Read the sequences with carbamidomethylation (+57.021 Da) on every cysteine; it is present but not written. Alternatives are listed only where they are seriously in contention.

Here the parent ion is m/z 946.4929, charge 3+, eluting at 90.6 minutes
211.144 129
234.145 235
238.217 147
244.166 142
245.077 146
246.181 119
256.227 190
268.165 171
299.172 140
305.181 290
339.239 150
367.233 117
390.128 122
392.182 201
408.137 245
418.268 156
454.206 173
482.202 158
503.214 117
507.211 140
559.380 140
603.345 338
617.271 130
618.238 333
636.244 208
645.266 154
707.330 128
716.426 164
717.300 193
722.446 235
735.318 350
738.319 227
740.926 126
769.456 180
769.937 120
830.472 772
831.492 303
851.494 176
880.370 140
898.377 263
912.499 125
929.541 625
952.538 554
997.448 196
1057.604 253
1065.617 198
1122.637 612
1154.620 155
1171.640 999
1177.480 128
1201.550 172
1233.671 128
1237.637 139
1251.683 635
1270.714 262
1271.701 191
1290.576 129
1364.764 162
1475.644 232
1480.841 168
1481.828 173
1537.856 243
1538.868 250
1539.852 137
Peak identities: y2 234.145; y3 305.181; y4 418.268; y6 603.345; y7 716.426; y8 830.472; y9 929.541; y10 1057.604; y11 1171.640; y12 1270.714; y14 1480.841; y14^2 740.926; y15 1537.856; b2 245.077; b3 408.137; b5 636.244; b6 735.318; b7 898.377; b8 997.448; b10 1201.550; y9-NH3 912.499; y11-NH3 1154.620; b3-H2O 390.128; b4-H2O 503.214; b5-H2O 618.238; b6-H2O 717.300; b7-H2O 880.370; int. PL 211.144; int. GPL 268.165; int. INA 299.172; int. VGPL 367.233; int. DYL 392.182; int. DYLD 507.211; y15 iso1 1538.868
Sequences that fit:
  EDYLDVYVFGVGPLVNQVNINALASK | 0.99
PTMs: none
Chemical formula: C130H201N31O40
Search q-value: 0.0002
Taxon: Homo sapiens
Precursor neutral mass: 2836.457 Da
Residues the ladder does not order: E1-D2, L4-D5, F9-G10, P13-L14, N21-A22, S25-K26

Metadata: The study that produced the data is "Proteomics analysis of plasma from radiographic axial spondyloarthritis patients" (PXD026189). Sample: Homo sapiens. Conditions of this sample: material: depleted plasma; treatment: adalimumab; clinical group: axial spondyloarthritis, non-responder. Digest: trypsin. The spectra were recorded on Q Exactive HF.